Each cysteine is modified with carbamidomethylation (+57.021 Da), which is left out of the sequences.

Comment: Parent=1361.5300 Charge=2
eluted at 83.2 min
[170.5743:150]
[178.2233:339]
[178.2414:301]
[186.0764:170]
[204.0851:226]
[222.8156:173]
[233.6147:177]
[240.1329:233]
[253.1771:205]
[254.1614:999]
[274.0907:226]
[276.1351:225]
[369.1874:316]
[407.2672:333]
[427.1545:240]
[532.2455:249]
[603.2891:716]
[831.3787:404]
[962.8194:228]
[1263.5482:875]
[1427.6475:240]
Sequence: RPDYAPMES(ph)S(ph)DEEDEEFQFIK, 90%
Mods: phosphorylation on S9 and phosphorylation on S10
Molecular formula: C111H162N26O48P2S
Monoisotopic mass: 2721.0231 Da
Error: +8.2 ppm
Cleavages seen: 6 of 20
Organism: Mus musculus
Precursor neutral mass: 2721.045 Da
Peak labels: 407.2672: y3 | 254.1614: b2 | 369.1874: b3 | 532.2455: b4 | 603.2891: b5 | 831.3787: b7 | 276.1351: FQ internal

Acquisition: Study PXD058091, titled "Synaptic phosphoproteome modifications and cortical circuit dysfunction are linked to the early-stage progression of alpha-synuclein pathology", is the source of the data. The sample under study is from Mus musculus. Sample details: strain: C57; material: sensorimotor cortex homogenate; treatment: monomeric alpha-synuclein (control); time: 3 months post-injection; extract: phosphopeptide enrichment (PolyMAC). Proteins were digested with trypsin. For these measurements the instrument was Orbitrap Fusion Lumos and fragmentation was done by HCD.